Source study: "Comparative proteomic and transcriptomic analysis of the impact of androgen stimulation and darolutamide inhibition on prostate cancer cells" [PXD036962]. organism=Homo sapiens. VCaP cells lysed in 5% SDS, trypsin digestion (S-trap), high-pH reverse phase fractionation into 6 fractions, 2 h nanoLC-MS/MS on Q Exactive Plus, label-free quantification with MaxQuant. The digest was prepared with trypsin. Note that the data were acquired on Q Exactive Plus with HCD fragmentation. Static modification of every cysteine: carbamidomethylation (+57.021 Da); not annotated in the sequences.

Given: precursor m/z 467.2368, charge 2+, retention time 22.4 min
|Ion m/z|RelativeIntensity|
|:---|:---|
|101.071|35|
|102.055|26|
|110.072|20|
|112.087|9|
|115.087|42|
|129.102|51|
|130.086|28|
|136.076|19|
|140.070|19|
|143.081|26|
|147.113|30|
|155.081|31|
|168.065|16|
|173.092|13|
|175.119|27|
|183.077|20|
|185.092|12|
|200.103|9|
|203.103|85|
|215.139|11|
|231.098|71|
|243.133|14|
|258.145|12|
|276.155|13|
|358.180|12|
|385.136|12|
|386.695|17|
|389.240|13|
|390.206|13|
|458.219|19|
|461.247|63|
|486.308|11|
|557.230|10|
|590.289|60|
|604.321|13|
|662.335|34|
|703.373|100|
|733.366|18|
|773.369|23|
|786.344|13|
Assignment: TELEASQR
Conf.: very high
PTMs: none
Theoretical neutral mass: 932.4563 Da
Error: +2.9 ppm
Share of listed intensity explained: 46%
Bond coverage: 5 of 7
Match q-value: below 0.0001
Source protein: Coiled-coil domain-containing protein 125 (CCDC125, Q86Z20)
Species: Homo sapiens
Labelled peaks: 703.373 (y6); 203.103 (a2); 231.098 (b2); 461.247 (y4); 590.289 (y5); 101.071 (imm Q); 175.119 (y1); 102.055 (imm E); 390.206 (y3); 112.087 (imm R-NH3)